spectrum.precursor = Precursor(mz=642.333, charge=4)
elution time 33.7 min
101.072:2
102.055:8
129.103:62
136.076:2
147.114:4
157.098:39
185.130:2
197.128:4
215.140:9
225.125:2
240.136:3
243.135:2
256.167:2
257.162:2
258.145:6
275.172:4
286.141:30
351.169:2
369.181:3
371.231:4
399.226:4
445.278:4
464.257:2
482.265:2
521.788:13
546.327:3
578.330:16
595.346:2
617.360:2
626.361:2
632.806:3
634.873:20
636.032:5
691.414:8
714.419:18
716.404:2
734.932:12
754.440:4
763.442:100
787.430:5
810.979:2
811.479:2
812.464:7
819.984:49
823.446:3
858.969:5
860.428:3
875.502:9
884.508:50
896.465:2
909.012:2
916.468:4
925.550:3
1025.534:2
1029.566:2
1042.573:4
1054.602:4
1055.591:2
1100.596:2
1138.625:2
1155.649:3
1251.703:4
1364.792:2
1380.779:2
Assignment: NNVEFM[Oxidation]VADEASLKALKEDLASR - 60%
Measured neutral mass: 2565.303 Da
Annotation:
  823.446 y15++
  858.969 y16++
  102.055 imm. E
Looks chimeric with: GVEIGSLLLGRDPATGLQK (3+, m/z 642.04): y1 147.114, b2 157.098, y2 275.172, b3 286.141, b4 399.226, y4 445.278, y5 546.327, y6 617.360, y7 714.419, y11 1155.649

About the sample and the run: Species in the dataset: Nitratidesulfovibrio vulgaris str. Hildenborough and Methanococcus maripaludis S2. Recorded for this sample: material: whole cells; medium: CCMA medium, anaerobic, 37 °C; time: stationary phase. Protease: trypsin. Acquisition details: instrument Orbitrap Exploris 480, fragmentation HCD.